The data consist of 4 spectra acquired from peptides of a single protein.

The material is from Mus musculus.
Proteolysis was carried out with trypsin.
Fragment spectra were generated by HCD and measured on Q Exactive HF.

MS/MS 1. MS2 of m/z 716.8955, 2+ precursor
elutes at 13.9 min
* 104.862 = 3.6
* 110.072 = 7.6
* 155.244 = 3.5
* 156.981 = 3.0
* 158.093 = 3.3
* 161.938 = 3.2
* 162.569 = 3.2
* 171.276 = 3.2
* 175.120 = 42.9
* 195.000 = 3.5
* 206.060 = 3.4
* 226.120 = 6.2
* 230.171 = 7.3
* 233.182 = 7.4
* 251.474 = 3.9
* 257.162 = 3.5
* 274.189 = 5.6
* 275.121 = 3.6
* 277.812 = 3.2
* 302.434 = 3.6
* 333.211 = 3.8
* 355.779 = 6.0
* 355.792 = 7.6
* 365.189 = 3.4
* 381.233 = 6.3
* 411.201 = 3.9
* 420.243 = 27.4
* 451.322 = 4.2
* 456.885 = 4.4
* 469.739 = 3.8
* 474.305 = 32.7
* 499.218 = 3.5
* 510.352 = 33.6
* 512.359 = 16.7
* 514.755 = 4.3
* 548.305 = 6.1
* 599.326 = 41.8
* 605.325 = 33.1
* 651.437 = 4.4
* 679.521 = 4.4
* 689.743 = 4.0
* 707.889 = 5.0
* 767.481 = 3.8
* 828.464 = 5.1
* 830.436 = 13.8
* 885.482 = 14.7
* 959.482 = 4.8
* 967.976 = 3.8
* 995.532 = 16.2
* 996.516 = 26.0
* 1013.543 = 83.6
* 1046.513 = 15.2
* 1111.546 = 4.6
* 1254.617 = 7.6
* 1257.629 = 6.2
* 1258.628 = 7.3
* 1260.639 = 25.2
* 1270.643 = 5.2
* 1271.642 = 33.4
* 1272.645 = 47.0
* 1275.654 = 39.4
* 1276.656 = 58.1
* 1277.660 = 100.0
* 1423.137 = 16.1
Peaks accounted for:
m/z 175.120: y1
m/z 274.189: y2
m/z 474.305: y4
m/z 828.464: y7
m/z 885.482: y8
m/z 1013.543: y9
m/z 420.243: b1
m/z 548.305: b2
m/z 605.325: b3
m/z 830.436: b5
m/z 959.482: b6
m/z 1046.513: b7
m/z 158.093: y1-NH3
m/z 257.162: y2-NH3
m/z 995.532: y9-H2O
m/z 996.516: y9-NH3
m/z 707.889: precursor-H2O(2+)
m/z 411.201: int. QGPQ
Leading candidate: [+304.2071]-DQGPQESLVR
Match confidence: 99%

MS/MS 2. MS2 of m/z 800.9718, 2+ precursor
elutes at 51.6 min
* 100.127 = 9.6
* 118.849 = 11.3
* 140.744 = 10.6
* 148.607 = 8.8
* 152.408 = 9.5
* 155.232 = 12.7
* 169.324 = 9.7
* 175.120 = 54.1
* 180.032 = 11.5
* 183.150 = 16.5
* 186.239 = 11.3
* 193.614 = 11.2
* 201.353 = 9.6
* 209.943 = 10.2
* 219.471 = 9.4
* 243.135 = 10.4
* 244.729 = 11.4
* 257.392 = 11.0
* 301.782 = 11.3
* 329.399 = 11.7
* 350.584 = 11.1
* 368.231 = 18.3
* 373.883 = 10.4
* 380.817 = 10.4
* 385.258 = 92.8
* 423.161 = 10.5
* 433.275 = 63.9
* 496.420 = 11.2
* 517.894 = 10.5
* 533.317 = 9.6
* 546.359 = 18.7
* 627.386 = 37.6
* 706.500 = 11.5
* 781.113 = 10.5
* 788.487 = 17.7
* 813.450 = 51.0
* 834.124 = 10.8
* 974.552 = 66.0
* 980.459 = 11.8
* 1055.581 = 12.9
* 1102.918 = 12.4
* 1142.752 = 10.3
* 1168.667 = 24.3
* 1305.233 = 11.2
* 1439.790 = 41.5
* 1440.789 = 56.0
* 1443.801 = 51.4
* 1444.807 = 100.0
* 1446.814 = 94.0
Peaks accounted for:
m/z 175.120: y1
m/z 385.258: y3
m/z 627.386: y5
m/z 813.450: y7
m/z 1055.581: y9
m/z 1168.667: y10
m/z 433.275: b1
m/z 546.359: b2
m/z 788.487: b4
m/z 974.552: b6
m/z 368.231: y3-NH3
Leading candidate: [+304.2071]-QLLEGELEPLR
Match confidence: 99%

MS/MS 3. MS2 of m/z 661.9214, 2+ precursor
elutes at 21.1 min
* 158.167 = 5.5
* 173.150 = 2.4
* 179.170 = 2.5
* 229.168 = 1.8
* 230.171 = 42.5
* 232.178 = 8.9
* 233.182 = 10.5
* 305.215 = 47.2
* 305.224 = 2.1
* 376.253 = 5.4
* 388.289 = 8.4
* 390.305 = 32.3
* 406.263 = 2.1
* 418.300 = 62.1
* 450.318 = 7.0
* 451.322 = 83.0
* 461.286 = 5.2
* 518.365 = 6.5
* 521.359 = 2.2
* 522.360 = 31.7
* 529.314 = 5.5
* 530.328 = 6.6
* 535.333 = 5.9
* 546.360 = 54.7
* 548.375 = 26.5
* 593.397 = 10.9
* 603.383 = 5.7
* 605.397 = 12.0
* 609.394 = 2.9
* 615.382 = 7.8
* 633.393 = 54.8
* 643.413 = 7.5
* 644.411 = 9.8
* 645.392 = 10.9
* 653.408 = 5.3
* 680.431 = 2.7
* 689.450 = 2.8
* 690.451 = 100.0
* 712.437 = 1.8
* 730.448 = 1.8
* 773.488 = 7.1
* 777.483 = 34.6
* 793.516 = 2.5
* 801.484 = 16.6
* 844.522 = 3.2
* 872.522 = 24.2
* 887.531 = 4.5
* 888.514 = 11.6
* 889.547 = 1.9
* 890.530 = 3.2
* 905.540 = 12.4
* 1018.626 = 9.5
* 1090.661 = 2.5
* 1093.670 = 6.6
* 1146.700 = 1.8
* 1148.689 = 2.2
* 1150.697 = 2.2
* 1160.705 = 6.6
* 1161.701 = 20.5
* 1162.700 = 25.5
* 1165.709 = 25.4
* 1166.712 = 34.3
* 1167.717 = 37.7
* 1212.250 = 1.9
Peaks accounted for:
m/z 451.322: y1
m/z 522.360: y2
m/z 593.397: y3
m/z 690.451: y4
m/z 777.483: y5
m/z 905.540: y6
m/z 418.300: b1
m/z 546.360: b2
m/z 633.393: b3
m/z 730.448: b4
m/z 801.484: b5
m/z 872.522: b6
m/z 887.531: y6-H2O
m/z 888.514: y6-NH3
m/z 615.382: b3-H2O
m/z 712.437: b4-H2O
m/z 390.305: a1
m/z 518.365: a2
m/z 605.397: a3
m/z 773.488: a5
m/z 844.522: a6
m/z 653.408: precursor-NH3(2+)
m/z 305.215: cleaved tag
Leading candidate: [+304.2071]-LQSPAAK[+304.2071]
Match confidence: 99%

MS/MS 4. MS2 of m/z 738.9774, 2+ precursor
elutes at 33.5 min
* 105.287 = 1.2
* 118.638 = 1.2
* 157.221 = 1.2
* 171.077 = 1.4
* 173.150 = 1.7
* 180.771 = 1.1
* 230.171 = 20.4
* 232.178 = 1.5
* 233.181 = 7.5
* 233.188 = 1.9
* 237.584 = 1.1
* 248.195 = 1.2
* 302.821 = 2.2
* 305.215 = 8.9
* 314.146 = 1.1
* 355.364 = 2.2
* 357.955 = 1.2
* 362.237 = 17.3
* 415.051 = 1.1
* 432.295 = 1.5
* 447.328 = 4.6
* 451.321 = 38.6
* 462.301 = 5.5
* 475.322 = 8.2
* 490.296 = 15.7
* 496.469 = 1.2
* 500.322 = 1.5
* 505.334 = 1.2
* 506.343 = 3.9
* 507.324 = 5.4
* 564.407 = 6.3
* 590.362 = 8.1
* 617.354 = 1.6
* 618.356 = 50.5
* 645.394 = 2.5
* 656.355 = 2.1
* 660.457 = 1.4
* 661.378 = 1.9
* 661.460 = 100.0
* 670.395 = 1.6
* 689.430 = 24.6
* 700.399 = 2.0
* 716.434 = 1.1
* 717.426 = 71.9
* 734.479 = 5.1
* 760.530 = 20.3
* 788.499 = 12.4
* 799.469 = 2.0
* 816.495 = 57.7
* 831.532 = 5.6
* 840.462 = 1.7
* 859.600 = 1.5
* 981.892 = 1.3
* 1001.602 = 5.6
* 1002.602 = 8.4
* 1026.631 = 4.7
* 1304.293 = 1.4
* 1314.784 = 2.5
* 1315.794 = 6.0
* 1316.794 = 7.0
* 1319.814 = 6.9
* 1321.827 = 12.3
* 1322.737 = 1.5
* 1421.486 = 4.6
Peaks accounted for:
m/z 451.321: y1
m/z 564.407: y2
m/z 661.460: y3
m/z 760.530: y4
m/z 859.600: y5
m/z 362.237: b1
m/z 490.296: b2
m/z 618.356: b3
m/z 717.426: b4
m/z 816.495: b5
m/z 1026.631: b7
m/z 700.399: b4-NH3
m/z 799.469: b5-NH3
m/z 462.301: a2
m/z 590.362: a3
m/z 689.430: a4
m/z 788.499: a5
m/z 305.215: cleaved tag
Leading candidate: [+304.2071]-GQQVVPLK[+304.2071]
Match confidence: 99%

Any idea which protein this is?
Periplakin (Ppl, Q9R269).